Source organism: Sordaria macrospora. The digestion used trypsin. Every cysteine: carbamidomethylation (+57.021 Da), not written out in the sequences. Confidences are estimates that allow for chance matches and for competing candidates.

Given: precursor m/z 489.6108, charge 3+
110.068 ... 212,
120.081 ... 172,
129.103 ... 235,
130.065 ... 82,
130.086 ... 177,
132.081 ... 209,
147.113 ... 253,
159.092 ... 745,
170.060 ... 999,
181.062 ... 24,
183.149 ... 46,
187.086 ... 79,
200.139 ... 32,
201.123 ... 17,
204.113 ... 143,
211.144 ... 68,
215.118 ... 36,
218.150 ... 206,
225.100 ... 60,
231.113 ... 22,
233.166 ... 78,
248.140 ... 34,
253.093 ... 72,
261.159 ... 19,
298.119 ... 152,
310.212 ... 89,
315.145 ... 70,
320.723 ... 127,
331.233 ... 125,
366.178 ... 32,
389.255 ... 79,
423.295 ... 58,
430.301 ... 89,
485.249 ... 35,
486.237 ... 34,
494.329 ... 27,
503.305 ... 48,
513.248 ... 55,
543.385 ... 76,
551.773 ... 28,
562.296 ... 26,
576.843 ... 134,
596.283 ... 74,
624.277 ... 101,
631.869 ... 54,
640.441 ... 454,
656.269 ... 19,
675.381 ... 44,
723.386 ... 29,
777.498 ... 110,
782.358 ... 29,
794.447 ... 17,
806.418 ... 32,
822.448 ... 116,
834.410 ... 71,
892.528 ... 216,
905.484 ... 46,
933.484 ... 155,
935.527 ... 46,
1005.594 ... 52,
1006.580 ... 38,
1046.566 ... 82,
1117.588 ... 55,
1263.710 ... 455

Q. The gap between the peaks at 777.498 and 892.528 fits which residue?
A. Taking the difference yields 115.030, in agreement with aspartate (D), residue mass 115.027.

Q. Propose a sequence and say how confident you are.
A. WQFLDHPLVLAK, high, 99%

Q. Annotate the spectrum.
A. 120.081 is imm(F) | 129.103 is y1-H2O | 130.086 is y1-NH3 | 147.113 is y1 | 159.092 is imm(W) | 183.149 is int. PL-CO | 200.139 is y2-H2O | 201.123 is y2-NH3 | 211.144 is int. PL | 218.150 is y2 | 225.100 is int. DH-CO | 233.166 is int. FL-CO | 253.093 is int. DH | 261.159 is int. FL | 298.119 is b2-NH3 | 310.212 is int. PLV | 315.145 is b2 | 320.723 is y6^2+ | 331.233 is y3 | 366.178 is int. LDH | 389.255 is y7^2+ | 423.295 is int. PLVL | 430.301 is y4 | 503.305 is y9^2+ | 513.248 is int. FLDH | 543.385 is y5 | 576.843 is y10^2+ | 631.869 is y11-H2O^2+ | 640.441 is y6 | 777.498 is y7 | 892.528 is y8 | 1263.710 is y11-NH3

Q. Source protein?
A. LDB19 N-terminal domain-containing protein (SMACR_07873, A0A8S8ZGZ6), residues 221 to 232.